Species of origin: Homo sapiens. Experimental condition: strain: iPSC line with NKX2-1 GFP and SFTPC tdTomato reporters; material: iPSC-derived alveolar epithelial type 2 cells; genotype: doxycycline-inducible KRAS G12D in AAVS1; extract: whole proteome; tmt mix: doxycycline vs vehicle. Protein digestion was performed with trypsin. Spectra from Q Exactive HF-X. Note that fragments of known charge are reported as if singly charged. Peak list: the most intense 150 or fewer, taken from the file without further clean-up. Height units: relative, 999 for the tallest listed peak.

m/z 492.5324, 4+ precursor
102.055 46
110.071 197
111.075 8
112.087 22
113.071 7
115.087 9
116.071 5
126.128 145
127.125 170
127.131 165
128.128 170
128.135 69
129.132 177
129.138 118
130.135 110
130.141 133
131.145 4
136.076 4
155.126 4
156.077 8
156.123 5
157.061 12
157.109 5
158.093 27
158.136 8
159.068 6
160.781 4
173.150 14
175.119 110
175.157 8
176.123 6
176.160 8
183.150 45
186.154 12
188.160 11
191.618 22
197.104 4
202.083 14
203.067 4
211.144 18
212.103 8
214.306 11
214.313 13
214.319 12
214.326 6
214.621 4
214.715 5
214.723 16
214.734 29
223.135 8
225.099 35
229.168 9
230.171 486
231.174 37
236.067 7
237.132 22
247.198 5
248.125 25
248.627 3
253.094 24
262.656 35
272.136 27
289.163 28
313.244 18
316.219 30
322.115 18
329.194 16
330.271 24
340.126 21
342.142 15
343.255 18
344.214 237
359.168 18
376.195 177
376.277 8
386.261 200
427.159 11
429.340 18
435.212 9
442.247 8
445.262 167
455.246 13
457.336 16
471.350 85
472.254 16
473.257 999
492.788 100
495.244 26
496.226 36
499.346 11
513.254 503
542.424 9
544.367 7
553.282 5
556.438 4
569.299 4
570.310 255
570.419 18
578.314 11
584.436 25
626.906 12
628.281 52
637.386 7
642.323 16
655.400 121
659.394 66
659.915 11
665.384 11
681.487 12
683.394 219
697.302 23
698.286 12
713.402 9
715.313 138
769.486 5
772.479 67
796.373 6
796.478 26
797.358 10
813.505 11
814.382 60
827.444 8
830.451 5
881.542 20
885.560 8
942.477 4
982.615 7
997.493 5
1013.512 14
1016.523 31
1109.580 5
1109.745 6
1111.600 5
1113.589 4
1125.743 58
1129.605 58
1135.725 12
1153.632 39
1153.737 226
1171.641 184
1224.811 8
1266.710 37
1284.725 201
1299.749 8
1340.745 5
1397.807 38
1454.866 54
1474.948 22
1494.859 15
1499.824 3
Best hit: (+229.16)-NEPIIK(+229.16)VSDHSNR
Match confidence: 0.99
Error: +0.2 ppm; Matched intensity: 85%; Cleavages seen: 12 of 12; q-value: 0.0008; Order not shown by the fragments: none
Peak assignments: 102.06 = E immonium; 110.07 = H immonium; 111.08 = H immonium M+1; 112.09 = R-NH3 immonium; 126.13 = tag reporter; 127.13 = tag reporter; 127.13 = tag reporter; 128.13 = tag reporter; 128.14 = tag reporter; 129.13 = tag reporter; 129.14 = tag reporter; 130.14 = tag reporter; 130.14 = tag reporter; 131.15 = tag reporter; 157.11 = y1-H2O; 158.09 = y1-NH3; 175.12 = y1; 176.12 = y1 M+1; 183.15 = internal PI-CO; 197.10 = internal HS-CO; 202.08 = internal SN; 203.07 = internal SD; 211.14 = internal PI; 225.10 = internal HS; 230.17 = intact tag; 231.17 = intact tag M+1; 248.13 = y4-H2O^2+; 248.63 = y4-H2O^2+ M+1; 253.09 = internal DH; 289.16 = y2; 316.22 = a1; 322.12 = internal SDH-H2O; 340.13 = internal SDH; 344.21 = b1; 359.17 = y3-NH3; 376.20 = y3; 427.16 = internal SDHS; 429.34 = internal K(+229.16)V-CO; 445.26 = a2; 455.25 = b2-H2O; 457.34 = internal K(+229.16)V; 471.35 = internal IK(+229.16); 473.26 = b2; 495.24 = y4-H2O; 496.23 = y4-NH3; 513.25 = y4; 544.37 = internal K(+229.16)VS; 553.28 = b3-NH3; 570.31 = b3; 570.42 = internal IK(+229.16)V; 584.44 = internal IIK(+229.16); 626.91 = b7^2+; 628.28 = y5; 655.40 = a4; 659.39 = internal K(+229.16)VSD; 665.38 = b4-H2O; 681.49 = internal PIIK(+229.16); 683.39 = b4; 697.30 = y6-H2O; 698.29 = y6-NH3; 715.31 = y6; 796.37 = y7-H2O; 796.48 = b5; 797.36 = y7-NH3; 814.38 = y7; 1125.74 = a6; 1135.73 = b6-H2O; 1153.63 = y8-H2O; 1153.74 = b6; 1171.64 = y8; 1266.71 = y9-H2O; 1284.73 = y9; 1397.81 = y10; 1454.87 = b9; 1494.86 = y11